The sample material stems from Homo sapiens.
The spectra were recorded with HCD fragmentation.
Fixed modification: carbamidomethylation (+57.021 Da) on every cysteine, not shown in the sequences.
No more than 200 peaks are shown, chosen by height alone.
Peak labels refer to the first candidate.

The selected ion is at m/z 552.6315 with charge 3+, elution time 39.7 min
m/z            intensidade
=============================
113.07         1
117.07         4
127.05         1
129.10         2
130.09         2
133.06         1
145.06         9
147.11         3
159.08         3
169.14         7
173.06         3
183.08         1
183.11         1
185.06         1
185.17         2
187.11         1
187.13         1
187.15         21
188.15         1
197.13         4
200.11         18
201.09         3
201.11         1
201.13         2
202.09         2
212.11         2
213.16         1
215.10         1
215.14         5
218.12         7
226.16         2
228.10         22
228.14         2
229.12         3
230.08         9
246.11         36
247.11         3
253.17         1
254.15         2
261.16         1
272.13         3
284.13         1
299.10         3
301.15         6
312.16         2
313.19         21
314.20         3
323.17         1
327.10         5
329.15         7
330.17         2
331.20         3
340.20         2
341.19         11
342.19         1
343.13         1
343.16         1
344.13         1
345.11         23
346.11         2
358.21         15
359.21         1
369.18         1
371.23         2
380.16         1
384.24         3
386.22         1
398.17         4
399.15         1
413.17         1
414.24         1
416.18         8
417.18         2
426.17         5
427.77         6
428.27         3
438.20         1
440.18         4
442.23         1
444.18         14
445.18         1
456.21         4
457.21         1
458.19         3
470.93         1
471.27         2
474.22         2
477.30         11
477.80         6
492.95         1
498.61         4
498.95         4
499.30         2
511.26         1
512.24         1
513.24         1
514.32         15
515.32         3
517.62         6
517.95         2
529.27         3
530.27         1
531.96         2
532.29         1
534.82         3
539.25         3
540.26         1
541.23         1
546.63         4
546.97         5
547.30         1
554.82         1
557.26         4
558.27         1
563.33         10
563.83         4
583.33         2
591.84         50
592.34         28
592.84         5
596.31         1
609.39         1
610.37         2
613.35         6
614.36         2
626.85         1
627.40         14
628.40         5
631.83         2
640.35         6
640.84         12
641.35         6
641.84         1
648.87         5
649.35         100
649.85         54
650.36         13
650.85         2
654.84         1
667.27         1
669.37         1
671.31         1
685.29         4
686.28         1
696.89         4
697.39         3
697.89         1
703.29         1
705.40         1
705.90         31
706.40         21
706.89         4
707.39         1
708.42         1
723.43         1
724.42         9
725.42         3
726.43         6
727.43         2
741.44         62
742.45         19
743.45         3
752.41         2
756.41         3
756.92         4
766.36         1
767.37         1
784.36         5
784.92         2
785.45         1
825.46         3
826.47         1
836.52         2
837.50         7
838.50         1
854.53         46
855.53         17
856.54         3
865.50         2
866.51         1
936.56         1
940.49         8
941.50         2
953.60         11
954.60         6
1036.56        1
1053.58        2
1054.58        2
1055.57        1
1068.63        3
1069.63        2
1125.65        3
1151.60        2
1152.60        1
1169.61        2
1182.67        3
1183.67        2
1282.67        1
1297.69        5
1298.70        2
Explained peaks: 117.07 (a2), 127.05 (b2-H2O), 129.10 (y1-H2O), 130.09 (y1-NH3), 145.06 (b2), 147.11 (y1), 159.08 (int GT), 173.06 (int N(+0.98)G), 185.17 (int VI-CO), 187.11 (int DV-CO), 187.15 (int TL-CO), 188.15 (int TL-CO+i), 197.13 (int TL-H2O), 201.13 (int LN(+0.98)-CO), 212.11 (int PN), 213.16 (int VI), 215.10 (int DV), 215.14 (int TL), 218.12 (a3), 228.10 (b3-H2O), 228.14 (int IN), 229.12 (int LN(+0.98)), 230.08 (int N(+0.98)GG), 246.11 (b3), 247.11 (b3+i), 261.16 (y2), 272.13 (int GDV), 312.16 (int TLN(+0.98)-H2O), 329.15 (int GGDV), 330.17 (int TLN(+0.98)), 340.20 (y3-H2O), 341.19 (b4-H2O), 342.19 (b4-H2O+i), 343.16 (int LN(+0.98)GG), 345.11 (int N(+0.98)GGD), 346.11 (int N(+0.98)GGD+i), 358.21 (y3), 371.23 (y6(2+)), 384.24 (int NLR), 427.77 (y7(2+)), 428.27 (y7(2+)+i), 442.23 (int DVIN), 456.21 (b5-H2O), 457.21 (b5-H2O+i), 470.93 (y13(3+)), 474.22 (b5), 477.30 (y8(2+)), 477.80 (y8(2+)+i), 513.24 (b6-H2O), 514.32 (y4), 515.32 (y4+i), 534.82 (y9(2+)), 546.63 (precursor-H2O(3+)), 546.97 (precursor-H2O(3+)+i), 547.30 (precursor-H2O(3+)+2i), 554.82 (y10-NH3(2+)), 563.33 (y10(2+)), 563.83 (y10(2+)+i), 583.33 (y11-NH3(2+)), 591.84 (y11(2+)), 592.34 (y11(2+)+i), 592.84 (y11(2+)+2i), 610.37 (y5-NH3), 627.40 (y5), 628.40 (y5+i), 640.35 (y12-H2O(2+)), 640.84 (b13-H2O(2+)), 641.35 (b13-H2O(2+)+i), 641.84 (b13-H2O(2+)+2i), 649.35 (y12(2+)), 649.85 (y12(2+)+i), 650.36 (y12(2+)+2i), 650.85 (y12(2+)+3i), 685.29 (b8-H2O), 696.89 (y13-H2O(2+)), 703.29 (b8), 705.90 (y13(2+)), 706.40 (y13(2+)+i), 724.42 (y6-NH3), 725.42 (y6-NH3+i), 741.44 (y6), 742.45 (y6+i), 743.45 (y6+2i), 784.36 (b9-H2O), 837.50 (y7-NH3), 838.50 (y7-NH3+i), 854.53 (y7), 855.53 (y7+i), 856.54 (y7+2i), 953.60 (y8), 954.60 (y8+i), 1068.63 (y9), 1069.63 (y9+i), 1125.65 (y10), 1182.67 (y11), 1183.67 (y11+i), 1297.69 (y12), 1298.70 (y12+i)
Potential peptides:
- SGTLN(+0.98)GGDVINLRPNK	99%
Modifications: deamidation on N5
Molecular formula: C69H118N22O25
Backbone bonds with an ion: 14 of 15
Source protein: Ras-related protein Rab-23 (RAB23, Q9ULC3)
Measured neutral mass: 1654.873 Da